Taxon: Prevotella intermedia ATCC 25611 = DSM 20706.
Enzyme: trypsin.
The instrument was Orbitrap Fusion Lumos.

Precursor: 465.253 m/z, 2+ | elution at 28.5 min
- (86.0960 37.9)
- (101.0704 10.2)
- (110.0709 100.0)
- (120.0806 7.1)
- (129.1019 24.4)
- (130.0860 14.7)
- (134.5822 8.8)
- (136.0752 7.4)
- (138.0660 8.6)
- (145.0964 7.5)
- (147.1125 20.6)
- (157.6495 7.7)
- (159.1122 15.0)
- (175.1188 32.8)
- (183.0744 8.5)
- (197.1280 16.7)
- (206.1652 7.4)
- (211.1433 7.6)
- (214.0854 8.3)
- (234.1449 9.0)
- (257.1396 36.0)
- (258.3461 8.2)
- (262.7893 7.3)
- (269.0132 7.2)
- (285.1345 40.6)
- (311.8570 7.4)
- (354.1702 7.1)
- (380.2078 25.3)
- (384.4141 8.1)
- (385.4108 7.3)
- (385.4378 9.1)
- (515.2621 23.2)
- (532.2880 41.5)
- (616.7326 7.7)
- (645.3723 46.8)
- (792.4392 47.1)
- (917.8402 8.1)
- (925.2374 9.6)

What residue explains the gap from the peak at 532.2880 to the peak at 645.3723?
The residue mass of leucine or isoleucine (L/I) is 113.0841, which matches the gap of 113.0843.

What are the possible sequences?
{"HFLPPYR": "98%"}

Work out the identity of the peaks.
110.0709  H immonium
792.4392  y6
645.3723  y5
532.2880  y4
285.1345  b2
86.0960  L/I immonium
257.1396  a2
175.1188  y1
380.2078  b3-18
515.2621  y4-17
211.1433  int LP
136.0752  Y immonium
120.0806  F immonium